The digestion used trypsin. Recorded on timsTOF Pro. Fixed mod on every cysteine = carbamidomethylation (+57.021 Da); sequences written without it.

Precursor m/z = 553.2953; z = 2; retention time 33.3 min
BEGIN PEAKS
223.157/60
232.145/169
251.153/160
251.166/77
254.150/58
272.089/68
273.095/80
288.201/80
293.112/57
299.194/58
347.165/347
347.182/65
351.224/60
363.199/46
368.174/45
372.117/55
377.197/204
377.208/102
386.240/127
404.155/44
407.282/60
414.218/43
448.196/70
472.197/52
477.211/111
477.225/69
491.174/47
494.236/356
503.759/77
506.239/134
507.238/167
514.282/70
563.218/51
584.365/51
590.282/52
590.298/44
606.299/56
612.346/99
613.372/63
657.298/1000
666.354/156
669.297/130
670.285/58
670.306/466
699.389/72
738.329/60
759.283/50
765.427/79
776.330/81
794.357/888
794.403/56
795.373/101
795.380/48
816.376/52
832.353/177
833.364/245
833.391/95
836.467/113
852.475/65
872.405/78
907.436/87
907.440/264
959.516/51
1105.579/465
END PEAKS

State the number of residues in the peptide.
9 residues long.

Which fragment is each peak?
y3 = 347.165, int. HYF = 448.196, y4-NH3 = 477.211, y4 = 494.236, y8++ = 503.759, b5 = 612.346, y5 = 657.298, y6 = 794.357, y7 = 907.440, prec = 1105.579

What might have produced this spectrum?
VVLHYFN[+0.9840]GR
How sure: 95%

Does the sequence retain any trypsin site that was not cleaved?
Missed cleavages: none.